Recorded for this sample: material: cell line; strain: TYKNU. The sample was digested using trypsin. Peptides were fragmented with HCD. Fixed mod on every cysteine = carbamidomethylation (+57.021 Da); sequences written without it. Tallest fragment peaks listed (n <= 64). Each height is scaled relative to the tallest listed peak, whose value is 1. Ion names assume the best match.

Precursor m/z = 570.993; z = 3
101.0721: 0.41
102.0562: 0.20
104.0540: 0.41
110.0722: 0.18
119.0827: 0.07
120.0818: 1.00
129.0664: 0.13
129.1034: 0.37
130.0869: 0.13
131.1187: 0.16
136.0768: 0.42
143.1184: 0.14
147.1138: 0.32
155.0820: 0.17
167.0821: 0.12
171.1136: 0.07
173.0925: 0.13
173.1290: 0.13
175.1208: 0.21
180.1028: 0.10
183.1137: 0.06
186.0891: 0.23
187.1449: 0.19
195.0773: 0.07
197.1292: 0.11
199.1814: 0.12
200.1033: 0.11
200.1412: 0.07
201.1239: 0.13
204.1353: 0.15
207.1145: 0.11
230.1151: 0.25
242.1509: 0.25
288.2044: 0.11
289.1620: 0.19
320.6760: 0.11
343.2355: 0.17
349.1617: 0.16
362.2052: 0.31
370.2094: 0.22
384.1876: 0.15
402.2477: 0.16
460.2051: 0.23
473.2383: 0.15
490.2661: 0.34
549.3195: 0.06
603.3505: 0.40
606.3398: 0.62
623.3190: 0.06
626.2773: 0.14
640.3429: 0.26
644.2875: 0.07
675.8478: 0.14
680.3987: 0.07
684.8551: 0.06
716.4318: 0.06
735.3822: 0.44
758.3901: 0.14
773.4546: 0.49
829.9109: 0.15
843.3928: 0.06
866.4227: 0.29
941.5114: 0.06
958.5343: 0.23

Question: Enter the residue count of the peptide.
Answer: 17 residues.

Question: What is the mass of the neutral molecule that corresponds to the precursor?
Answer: Neutral mass = 3 × (m/z − 1.00728) = 1709.957 Da.

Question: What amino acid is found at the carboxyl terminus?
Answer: Lysine [K].

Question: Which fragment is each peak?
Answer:
  101.0721 imm Q
  129.1034 y1-H2O+
  130.0869 y1-NH3+
  147.1138 y1+
  173.0925 y4-NH3++
  204.1353 y2+
  242.1509 b2+
  362.2052 y4+
  370.2094 b3+
  473.2383 y5-NH3+
  490.2661 y5+
  603.3505 y6+
  623.3190 b6-NH3+
  640.3429 b6+
  716.4318 y7+
  773.4546 y8+
  941.5114 y10-NH3+
  958.5343 y10+

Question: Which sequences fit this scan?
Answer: LQQVNGLGQGLIQSAGK (99%)

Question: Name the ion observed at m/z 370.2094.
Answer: Peak m/z 370.2094 -> b3+: the first 3 residues (LQQ), charge 1+.